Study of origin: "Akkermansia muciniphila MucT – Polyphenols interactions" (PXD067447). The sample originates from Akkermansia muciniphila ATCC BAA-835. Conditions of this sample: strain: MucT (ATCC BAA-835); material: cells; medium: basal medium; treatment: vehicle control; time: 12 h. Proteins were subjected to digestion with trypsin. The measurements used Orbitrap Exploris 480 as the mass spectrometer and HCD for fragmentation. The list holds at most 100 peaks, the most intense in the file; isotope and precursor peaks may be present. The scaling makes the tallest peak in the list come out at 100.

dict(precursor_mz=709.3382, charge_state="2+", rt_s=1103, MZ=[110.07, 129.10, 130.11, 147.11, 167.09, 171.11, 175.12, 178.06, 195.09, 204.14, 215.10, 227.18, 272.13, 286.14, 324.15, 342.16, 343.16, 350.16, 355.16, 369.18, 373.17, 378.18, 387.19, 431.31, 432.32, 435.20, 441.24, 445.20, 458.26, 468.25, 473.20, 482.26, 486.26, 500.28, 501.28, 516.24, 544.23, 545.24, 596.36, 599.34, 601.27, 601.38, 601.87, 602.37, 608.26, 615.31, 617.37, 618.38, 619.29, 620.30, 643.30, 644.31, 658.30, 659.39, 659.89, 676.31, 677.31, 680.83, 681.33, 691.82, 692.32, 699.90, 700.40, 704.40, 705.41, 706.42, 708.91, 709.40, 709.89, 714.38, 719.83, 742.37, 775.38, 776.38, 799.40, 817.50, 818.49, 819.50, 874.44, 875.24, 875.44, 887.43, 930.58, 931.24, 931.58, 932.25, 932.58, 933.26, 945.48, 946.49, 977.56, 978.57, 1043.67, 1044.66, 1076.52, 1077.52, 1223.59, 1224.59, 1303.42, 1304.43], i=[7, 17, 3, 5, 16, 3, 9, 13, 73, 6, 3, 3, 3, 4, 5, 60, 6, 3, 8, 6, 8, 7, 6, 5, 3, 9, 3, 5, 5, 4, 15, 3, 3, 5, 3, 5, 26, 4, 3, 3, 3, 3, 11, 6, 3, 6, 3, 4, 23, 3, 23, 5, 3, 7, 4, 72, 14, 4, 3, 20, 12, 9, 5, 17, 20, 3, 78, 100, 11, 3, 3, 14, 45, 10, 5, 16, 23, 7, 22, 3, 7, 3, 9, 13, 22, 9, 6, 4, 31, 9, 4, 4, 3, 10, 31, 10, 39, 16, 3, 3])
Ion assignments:
ion	m/z
y1	147.11
y2	204.14
y3	378.18
y4	435.20
y6	619.29
y7	676.31
y8	775.38
y9	874.44
y10	945.48
y11	1076.52
y12	1223.59
y13++	680.83
b2	195.09
b3	342.16
b4	473.20
b5	544.23
b6	643.30
b7	742.37
y1-H2O	129.10
y7-H2O	658.30
b3-H2O	324.15
a2	167.09
a4	445.20
a5	516.24
a6	615.31
int. AV	171.11
int. FMA	350.16
imm(H)	110.07
y1-H2O isotope	130.11
b3 isotope	343.16
b5 isotope	545.24
b6 isotope	644.31
y7 isotope	677.31
y8 isotope	776.38
y10 isotope	946.49
y11 isotope	1077.52
y12 isotope	1224.59
Best hit: GHFMAVVGPSGC(pam)GK - 75%
Measured neutral mass: 1416.662 Da